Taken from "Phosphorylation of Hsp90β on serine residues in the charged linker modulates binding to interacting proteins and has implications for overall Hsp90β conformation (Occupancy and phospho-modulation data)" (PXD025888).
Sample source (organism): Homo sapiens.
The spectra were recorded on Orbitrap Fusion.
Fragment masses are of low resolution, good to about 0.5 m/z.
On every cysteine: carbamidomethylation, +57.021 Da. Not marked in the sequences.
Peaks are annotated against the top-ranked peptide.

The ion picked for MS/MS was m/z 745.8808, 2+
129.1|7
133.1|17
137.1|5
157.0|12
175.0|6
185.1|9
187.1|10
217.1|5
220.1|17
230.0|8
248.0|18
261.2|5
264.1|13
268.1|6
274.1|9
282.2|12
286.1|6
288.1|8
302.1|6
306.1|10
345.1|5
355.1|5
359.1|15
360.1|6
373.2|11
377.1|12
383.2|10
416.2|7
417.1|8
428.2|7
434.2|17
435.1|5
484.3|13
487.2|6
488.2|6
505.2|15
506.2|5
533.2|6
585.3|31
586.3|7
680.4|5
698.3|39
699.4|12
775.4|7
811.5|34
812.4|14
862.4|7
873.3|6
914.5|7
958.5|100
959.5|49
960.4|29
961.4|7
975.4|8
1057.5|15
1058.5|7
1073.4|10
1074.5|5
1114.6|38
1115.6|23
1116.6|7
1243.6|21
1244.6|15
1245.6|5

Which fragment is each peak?
185.1	y1 +R[Label:13C(6)15N(4)]
282.2	y2 +P
383.2	y3 +T
484.3	y4 +T
585.3	y5 +T
698.3	y6 +L
811.5	y7 +L
958.5	y8 +F
1057.5	y9 +V
1114.6	y10 +G
1243.6	y11 +E
248.0	b2 +CS
377.1	b3 +E
434.2	b4 +G
533.2	b5 +V
264.1	y2-H2O
230.0	b2-H2O
359.1	b3-H2O
416.2	b4-H2O
417.1	b4-NH3
775.4	b7-H2O
133.1	a1
220.1	a2
505.2	a5
435.1	b4 M+1
586.3	y5 M+1
699.4	y6 M+1
812.4	y7 M+1
959.5	y8 M+1
1058.5	y9 M+1
1115.6	y10 M+1
1244.6	y11 M+1

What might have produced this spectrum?
1) CSEGVFLLTTTPR[Label:13C(6)15N(4)]	high